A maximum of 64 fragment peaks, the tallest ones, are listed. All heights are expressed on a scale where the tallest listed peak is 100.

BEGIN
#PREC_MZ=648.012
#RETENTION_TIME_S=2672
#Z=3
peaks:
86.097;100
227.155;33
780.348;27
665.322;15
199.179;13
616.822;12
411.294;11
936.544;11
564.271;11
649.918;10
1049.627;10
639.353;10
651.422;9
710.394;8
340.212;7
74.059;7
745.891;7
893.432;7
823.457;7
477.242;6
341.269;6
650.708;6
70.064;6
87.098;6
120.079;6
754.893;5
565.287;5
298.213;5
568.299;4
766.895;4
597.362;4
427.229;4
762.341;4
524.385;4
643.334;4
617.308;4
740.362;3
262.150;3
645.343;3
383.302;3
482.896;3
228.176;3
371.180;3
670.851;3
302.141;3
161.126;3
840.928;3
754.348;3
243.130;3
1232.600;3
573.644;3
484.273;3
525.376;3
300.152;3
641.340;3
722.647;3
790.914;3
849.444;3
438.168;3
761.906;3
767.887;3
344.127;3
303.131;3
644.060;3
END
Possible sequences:
  LLLAIGEPELIDTSTNSR (45%)
  LLLAIGEPELLDTSTNSR (45%)
Interpreted peaks (first sequence): 70.064 is imm P, 74.059 is imm T, 86.097 is imm L/I, 199.179 is a2, 262.150 is y2, 298.213 is int LLA, 303.131 is int STN, 383.302 is a4, 411.294 is b4, 477.242 is y4, 524.385 is b5, 564.271 is y5, 568.299 is int PELID, 665.322 is y6, 762.341 is y7-H2O, 780.348 is y7, 849.444 is y16-H2O++, 893.432 is y8, 936.544 is b9, 1049.627 is b10, 1232.600 is y11

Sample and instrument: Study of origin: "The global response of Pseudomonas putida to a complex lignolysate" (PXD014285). Origin (species): Pseudomonas putida KT2440. Conditions of this sample: strain: KT2440; material: cell pellet; time: 10 hours. Digestion protease: trypsin. Analysis was carried out on 6550 iFunnel Q-TOF LC/MS.